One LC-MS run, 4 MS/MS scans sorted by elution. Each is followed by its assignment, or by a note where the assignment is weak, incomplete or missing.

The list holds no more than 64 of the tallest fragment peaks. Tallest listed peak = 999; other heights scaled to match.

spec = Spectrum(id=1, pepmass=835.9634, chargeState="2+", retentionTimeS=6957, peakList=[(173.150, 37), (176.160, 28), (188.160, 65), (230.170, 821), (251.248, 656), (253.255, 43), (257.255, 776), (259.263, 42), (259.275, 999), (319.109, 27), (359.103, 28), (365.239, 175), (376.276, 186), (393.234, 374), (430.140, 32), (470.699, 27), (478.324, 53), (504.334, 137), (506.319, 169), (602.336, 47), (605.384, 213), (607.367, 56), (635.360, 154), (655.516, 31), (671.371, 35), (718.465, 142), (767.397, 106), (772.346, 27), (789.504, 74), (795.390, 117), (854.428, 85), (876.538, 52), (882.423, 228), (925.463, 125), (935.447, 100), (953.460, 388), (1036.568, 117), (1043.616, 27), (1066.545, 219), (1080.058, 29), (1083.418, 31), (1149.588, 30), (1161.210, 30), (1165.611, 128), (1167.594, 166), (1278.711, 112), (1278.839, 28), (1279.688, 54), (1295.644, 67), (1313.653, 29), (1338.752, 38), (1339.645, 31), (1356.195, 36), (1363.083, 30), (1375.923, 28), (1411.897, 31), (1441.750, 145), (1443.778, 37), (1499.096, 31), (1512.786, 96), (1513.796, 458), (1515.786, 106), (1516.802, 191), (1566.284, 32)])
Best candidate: not identified
Measured neutral mass: 1669.912 Da

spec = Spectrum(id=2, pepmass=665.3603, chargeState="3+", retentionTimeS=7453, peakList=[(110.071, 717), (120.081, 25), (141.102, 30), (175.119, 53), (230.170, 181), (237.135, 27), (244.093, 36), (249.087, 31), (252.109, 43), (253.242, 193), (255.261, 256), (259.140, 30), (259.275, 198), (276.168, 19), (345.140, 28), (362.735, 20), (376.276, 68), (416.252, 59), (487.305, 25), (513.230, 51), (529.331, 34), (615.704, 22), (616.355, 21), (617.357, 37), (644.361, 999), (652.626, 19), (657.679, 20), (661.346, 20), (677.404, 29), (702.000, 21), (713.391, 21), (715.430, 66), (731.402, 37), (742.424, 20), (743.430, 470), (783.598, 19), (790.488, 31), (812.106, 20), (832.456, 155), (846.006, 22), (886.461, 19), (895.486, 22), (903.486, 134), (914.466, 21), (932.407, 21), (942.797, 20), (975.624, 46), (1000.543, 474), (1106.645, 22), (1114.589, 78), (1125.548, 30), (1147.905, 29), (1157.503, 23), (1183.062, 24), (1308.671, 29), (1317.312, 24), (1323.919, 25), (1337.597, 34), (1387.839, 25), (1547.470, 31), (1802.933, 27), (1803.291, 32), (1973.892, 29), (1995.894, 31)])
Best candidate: (+229.16)-WIDVHNPATNE(+14.02)VVTR
Estimated confidence: 85%
Alternative assignments: another sequence or form (15%)
Calculated mass: 1993.0584 Da | Error: +0.3 ppm | Bonds covered: 12 of 14 | Source protein: Aldehyde dehydrogenase domain-containing protein (MGAL_10B070901, A0A8B6EUV2) | Protein's organism: Mytilus galloprovincialis | Measured neutral mass: 1993.059 Da
Fragment matches: y1 +R = 175.12, y2 +T = 276.17, y5 +E(+14.02)VV = 617.36, y6 +N = 731.40, y7 +T = 832.46, y8 +A = 903.49, y9 +P = 1000.54, y10 +N = 1114.59, b1 +(+229.16)-W = 416.25, b2 +I = 529.33, b3 +D = 644.36, b4 +V = 743.43, y2-NH3 = 259.14, y6-H2O = 713.39, y8-NH3 = 886.46, b14-NH3 = 1802.93, a3 = 616.36, a4 = 715.43, int VH = 237.14, int HN = 252.11, imm H = 110.07, intact tag = 230.17

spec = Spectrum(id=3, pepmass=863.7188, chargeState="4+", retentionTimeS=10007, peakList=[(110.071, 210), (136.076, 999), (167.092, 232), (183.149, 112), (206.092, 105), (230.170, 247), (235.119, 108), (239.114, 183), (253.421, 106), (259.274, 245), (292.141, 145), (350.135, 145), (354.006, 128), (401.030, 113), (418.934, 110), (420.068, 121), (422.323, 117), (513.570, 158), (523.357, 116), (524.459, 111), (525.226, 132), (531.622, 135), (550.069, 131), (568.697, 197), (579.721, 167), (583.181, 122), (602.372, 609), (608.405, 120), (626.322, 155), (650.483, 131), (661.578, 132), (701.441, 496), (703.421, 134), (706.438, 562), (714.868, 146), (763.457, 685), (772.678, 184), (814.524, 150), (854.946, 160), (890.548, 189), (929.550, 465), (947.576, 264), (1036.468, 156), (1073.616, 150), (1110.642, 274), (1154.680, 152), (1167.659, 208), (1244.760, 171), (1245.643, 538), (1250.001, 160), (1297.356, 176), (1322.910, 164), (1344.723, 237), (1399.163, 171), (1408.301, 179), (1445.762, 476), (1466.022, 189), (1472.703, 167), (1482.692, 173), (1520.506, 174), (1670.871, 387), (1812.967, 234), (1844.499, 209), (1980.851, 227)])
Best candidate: (+229.16)-TTGIVLDSGDGVTHTVPIYEGYALPH(+57.02)AILR
Estimated confidence: 35%
Alternative assignments: another sequence or form (65%)
Measured neutral mass: 3450.846 Da
Fragment matches: y6 = 763.46, y8 +AL = 947.58, y9 +Y = 1110.64, y10 +G = 1167.66, b4 = 602.37, b5 +V = 701.44, b6 +L = 814.52, b7 +D = 929.55, b9 +SG = 1073.62, b11 +DG = 1245.64, b12 +V = 1344.72, b13 +T = 1445.76, int TH = 239.11, int PH(+57.02) = 292.14, int YEG = 350.14, imm H = 110.07, imm Y = 136.08, intact tag = 230.17

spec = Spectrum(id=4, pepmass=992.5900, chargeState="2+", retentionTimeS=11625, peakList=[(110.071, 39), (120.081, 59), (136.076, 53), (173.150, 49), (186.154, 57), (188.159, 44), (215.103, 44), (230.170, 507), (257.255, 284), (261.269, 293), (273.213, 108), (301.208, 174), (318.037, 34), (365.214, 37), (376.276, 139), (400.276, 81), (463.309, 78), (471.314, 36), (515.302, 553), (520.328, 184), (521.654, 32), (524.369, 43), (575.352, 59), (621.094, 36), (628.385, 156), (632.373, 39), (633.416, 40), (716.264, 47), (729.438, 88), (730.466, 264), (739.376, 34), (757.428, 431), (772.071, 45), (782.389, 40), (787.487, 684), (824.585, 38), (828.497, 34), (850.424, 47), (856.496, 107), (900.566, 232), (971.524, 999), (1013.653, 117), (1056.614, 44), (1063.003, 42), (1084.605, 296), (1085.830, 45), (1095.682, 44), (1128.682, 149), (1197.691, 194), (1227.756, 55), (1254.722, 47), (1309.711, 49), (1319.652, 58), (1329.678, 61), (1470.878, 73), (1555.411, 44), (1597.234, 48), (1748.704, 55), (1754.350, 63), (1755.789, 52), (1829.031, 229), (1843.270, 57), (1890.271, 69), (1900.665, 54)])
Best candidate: (+229.16)-AVDLEVDLLGPLGSK(+229.16)
Estimated confidence: 75%
Alternative assignments: another sequence or form (25%)
Measured neutral mass: 1983.165 Da
Fragment matches: y1 +K(+229.16) = 376.28, y2 +S = 463.31, y3 +G = 520.33, y4 +L = 633.42, y5 +P = 730.47, y6 +G = 787.49, y7 +L = 900.57, y8 +L = 1013.65, y9 +D = 1128.68, y10 +V = 1227.76, b1 +(+229.16)-A = 301.21, b2 +V = 400.28, b3 +D = 515.30, b4 +L = 628.39, b5 +E = 757.43, b6 +V = 856.50, b7 +D = 971.52, b8 +L = 1084.61, b9 +L = 1197.69, b10 +G = 1254.72, a1 = 273.21, a5 = 729.44, a6 = 828.50, a8 = 1056.61, int VD = 215.10, intact tag = 230.17

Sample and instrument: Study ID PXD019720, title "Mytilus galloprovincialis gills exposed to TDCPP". The material is from Mytilus galloprovincialis. Recorded for this sample: run type: fraction series; material: gills; mixed conditions: control, solvent control (acetone) and TDCPP 10 µg/L at 7 and 28 days; extract: high pH reversed-phase peptide fraction; fraction: fraction 5. The sample was digested using trypsin. Measurements were performed with LTQ Orbitrap Elite as the instrument.